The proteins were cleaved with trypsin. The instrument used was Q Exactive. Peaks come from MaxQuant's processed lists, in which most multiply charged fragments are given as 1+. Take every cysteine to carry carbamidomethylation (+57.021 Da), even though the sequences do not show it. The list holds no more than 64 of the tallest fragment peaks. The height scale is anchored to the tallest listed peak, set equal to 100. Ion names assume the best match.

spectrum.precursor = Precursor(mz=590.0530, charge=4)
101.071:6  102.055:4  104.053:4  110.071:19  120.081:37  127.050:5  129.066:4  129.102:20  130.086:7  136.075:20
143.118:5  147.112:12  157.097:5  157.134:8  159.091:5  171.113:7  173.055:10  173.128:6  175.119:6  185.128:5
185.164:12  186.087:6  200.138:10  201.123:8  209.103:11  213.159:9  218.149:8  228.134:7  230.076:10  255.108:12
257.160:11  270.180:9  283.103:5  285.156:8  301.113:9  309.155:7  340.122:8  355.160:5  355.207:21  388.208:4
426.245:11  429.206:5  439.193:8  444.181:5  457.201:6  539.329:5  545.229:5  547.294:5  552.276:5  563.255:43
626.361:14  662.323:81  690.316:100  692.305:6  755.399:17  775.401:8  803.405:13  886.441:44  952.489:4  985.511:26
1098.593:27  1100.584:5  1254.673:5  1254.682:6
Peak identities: 147.11 = y1 +K, 218.15 = y2 +A, 355.21 = y3 +H, 426.25 = y4 +A, 539.33 = y5 +L, 626.36 = y6 +S, 755.40 = y7 +E, 886.44 = y8 +M, 985.51 = y9 +V, 1098.59 = y10 +L, 1254.68 = y12 +GV, 444.18 = b4, 690.32 = b6 +FV, 803.41 = b7 +L, 129.10 = y1-H2O, 130.09 = y1-NH3, 200.14 = y2-H2O, 201.12 = y2-NH3, 255.11 = b2-NH3, 662.32 = a6, 775.40 = a7, 101.07 = internal-GA-CO, 129.07 = internal-GA, 143.12 = internal-LG-CO, 157.10 = internal-GV, 157.13 = internal-LA-CO, 171.11 = internal-LG, 173.06 = internal-DG, 185.13 = internal-LA, 185.16 = internal-VL-CO, 186.09 = internal-GAG, 209.10 = internal-AH, 213.16 = internal-VL, 228.13 = internal-AGV, 230.08 = internal-GDG, 270.18 = internal-VLG, 285.16 = internal-GAGV, 301.11 = internal-GDGA, 102.06 = immonium E, 104.05 = immonium M, 110.07 = immonium H, 120.08 = immonium F
Best candidate: DRDGFVLGDGAGVLVMESLAHAK
Reliability: 99%
Also possible: nothing close
Mods: none
Error: -0.7 ppm
Share of listed intensity explained: 78%
Bonds covered: 14 of 22
Observed mass: 2356.183 Da